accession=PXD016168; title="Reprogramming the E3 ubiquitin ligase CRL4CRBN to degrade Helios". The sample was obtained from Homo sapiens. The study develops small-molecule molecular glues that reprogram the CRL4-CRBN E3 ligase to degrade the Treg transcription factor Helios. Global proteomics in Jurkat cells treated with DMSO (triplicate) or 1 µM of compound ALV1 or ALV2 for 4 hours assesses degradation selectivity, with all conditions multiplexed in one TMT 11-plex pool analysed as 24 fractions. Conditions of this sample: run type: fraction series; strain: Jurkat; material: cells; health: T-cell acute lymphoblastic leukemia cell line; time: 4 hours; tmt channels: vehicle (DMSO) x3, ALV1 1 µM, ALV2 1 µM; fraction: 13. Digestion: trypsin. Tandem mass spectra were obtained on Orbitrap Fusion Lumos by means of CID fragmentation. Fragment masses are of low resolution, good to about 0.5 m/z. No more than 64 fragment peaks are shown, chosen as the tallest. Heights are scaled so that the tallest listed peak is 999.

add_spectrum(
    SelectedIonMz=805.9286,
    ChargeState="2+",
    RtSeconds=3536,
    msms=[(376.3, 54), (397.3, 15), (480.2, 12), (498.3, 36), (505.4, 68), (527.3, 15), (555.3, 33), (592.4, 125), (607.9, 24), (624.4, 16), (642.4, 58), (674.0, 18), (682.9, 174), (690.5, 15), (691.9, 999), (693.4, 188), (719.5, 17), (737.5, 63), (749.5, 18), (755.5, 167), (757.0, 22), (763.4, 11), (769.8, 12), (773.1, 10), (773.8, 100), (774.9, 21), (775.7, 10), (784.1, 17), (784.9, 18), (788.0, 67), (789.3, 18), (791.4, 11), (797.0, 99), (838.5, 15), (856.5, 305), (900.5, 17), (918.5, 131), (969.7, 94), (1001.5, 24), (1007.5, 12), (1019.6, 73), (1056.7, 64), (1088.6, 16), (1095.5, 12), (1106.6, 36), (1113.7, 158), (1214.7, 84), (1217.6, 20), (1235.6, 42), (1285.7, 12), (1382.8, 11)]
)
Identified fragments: 376.3 (y(1) +K(+229.16)), 505.4 (y(2) +E), 592.4 (y(3) +S), 693.4 (y(4) +T), 856.5 (y(5) +Y), 969.7 (y(6) +L), 1056.7 (y(7) +S), 1113.7 (y(8) +G), 1214.7 (y(9) +T), 607.9 (y(9)^2), 691.9 (y(11)^2 +PA), 498.3 (b(5)), 555.3 (b(6) +G), 642.4 (b(7) +S), 755.5 (b(8) +L), 918.5 (b(9) +Y), 1019.6 (b(10) +T), 1106.6 (b(11) +S), 1235.6 (b(12) +E), 682.9 (y(11)-H2O^2), 737.5 (b(8)-H2O), 900.5 (b(9)-H2O), 1001.5 (b(10)-H2O), 1217.6 (b(12)-H2O), 797.0 (precursor-H2O^2)
Top candidate: LDPATGSLYTSEK(+229.16)
Assignment confidence: very high
Modifications: a TMT 6/10/11-plex tag on K13
Chemical formula: C68[13C]4H116N15[15N]O25
Calculated monoisotopic mass: 1609.8402 Da
Backbone bonds with an ion: 10 of 12
Protein: Protocadherin Fat 1 (FAT1, Q14517)
Protein positions: 1507-1519
Taxon: Homo sapiens
Precursor neutral mass: 1609.843 Da
Residues whose order the peaks leave open: L1-D2, P3-A4